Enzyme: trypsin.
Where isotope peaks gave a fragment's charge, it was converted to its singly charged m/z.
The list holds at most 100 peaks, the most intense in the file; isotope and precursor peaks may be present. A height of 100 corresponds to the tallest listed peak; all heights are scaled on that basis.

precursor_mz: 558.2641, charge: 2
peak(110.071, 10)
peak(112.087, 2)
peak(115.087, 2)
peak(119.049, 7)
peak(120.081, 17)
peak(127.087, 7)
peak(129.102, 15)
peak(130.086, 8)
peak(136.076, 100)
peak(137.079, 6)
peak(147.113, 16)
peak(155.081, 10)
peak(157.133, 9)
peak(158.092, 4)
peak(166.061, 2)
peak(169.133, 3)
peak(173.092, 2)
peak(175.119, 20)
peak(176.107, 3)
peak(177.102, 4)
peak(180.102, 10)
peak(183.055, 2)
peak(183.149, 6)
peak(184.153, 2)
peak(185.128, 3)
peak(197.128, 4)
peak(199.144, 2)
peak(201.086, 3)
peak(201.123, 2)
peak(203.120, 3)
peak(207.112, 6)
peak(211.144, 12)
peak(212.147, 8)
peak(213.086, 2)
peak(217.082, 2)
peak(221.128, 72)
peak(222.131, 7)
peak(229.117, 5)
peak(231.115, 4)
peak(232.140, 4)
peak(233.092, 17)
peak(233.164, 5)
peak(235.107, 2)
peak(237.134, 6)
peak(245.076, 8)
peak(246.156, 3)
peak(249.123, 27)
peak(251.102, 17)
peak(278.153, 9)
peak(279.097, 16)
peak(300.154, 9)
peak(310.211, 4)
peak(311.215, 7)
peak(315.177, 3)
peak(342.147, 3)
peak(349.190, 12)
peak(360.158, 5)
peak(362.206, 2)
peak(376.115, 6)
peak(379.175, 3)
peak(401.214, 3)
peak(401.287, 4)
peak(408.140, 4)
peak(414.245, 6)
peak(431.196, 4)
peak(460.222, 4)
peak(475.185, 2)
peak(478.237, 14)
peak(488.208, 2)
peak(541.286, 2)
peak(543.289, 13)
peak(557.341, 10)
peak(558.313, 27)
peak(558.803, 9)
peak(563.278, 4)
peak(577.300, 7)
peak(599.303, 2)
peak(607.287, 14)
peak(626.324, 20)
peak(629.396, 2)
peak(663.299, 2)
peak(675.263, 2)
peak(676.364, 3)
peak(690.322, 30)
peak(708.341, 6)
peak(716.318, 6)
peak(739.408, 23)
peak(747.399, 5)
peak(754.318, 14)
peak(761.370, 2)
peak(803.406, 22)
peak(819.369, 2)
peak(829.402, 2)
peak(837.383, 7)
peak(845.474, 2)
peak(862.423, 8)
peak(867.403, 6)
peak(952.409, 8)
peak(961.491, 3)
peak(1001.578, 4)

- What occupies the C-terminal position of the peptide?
  R, that is, arginine.

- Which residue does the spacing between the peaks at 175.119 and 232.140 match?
  The gap comes to 57.021. The residue that fits is glycine (G), residue mass 57.021.

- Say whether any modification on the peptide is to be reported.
  Yes. What should be reported: oxidation on M4 and oxidation on M7.

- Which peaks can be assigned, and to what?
  112.087 → imm R-NH3
120.081 → imm F
158.092 → y1-NH3
175.119 → y1
221.128 → a2
222.131 → a2 isotope
231.115 → b2-H2O
232.140 → y2
249.123 → b2
315.177 → y3-CH4SO
362.206 → b3
379.175 → y3
414.245 → y4-CH4SO
543.289 → y5-CH4SO
607.287 → y5
690.322 → y6-CH4SO
754.318 → y6
803.406 → y7-CH4SO
867.403 → y7

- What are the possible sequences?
  TFIM[Oxidation]EVM[Oxidation]GR
Estimated confidence: confident, 99%

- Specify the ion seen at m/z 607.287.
  m/z 607.287 is assigned as y5, that is, the last 5 residues (EVMGR), charge 1+.

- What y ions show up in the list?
  y1, y2, y3, y5, y6 and y7.